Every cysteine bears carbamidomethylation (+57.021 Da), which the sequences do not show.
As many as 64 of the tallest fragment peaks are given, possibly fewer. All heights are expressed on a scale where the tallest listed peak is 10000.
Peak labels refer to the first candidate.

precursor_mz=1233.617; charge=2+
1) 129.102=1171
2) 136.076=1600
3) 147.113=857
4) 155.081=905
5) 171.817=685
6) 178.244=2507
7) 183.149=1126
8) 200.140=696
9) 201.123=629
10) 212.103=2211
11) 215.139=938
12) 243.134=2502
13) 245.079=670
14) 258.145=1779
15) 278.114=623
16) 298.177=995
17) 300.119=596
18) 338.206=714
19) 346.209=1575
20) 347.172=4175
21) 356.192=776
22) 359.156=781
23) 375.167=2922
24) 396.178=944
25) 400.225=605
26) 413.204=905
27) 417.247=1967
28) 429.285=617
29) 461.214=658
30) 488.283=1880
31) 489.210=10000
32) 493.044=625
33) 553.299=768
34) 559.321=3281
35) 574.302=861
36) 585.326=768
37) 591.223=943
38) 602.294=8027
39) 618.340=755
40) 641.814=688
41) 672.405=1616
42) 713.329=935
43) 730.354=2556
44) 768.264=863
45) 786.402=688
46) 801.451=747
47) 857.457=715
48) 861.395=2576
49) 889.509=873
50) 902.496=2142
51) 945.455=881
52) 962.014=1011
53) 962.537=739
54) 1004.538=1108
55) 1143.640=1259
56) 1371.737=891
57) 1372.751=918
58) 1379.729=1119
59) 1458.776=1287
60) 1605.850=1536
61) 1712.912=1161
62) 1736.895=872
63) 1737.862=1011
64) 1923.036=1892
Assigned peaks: y1 +K = 147.113; y3 +AQ = 346.209; y4 +A = 417.247; y5 +A = 488.283; y6 +A = 559.321; y7 +I = 672.405; y8 +E = 801.451; y9 +T = 902.496; y11 +LQ = 1143.640; y14 +SDI = 1458.776; y15 +F = 1605.850; y16 +M = 1736.895; b2 +(+26)-AG = 155.081; b3 +G = 212.103; b4 +Y = 375.167; b5 +N = 489.210; b6 +I = 602.294; b7 +Q = 730.354; b8 +M = 861.395; y1-H2O = 129.102; y2-NH3 = 258.145; b7-NH3 = 713.329; a4 = 347.172; a5 = 461.214; a6 = 574.302; internal EI-CO = 215.139; internal EI = 243.134; internal YN = 278.114; internal NIQ = 356.192; internal QTE = 359.156; imm(Y) = 136.076
Peptide candidates: {"(+26)-AGGYNIQMFSDILQTEIAAAAQK": "high"}
Mods: an acetaldehyde adduct on the N-terminus
Calculated mass: 2465.2261 Da
Intensity explained: 68%
Order taken from the database: A1-G2, S10-I12, L13-Q14, A21-Q22

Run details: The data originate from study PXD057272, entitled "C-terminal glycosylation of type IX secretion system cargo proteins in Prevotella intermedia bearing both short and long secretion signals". Species of origin: Prevotella intermedia ATCC 25611 = DSM 20706. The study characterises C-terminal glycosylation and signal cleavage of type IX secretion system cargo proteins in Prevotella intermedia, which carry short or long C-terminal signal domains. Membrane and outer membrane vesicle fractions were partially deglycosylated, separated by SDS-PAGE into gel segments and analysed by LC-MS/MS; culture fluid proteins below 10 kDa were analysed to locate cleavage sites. Sample conditions: strain: ATCC 25611; medium: brain-heart infusion and tryptic soy broth with hemin, vitamin K and cysteine; time: 24 h growth. Digested with trypsin. Measurements were performed with Orbitrap Fusion Lumos as the instrument.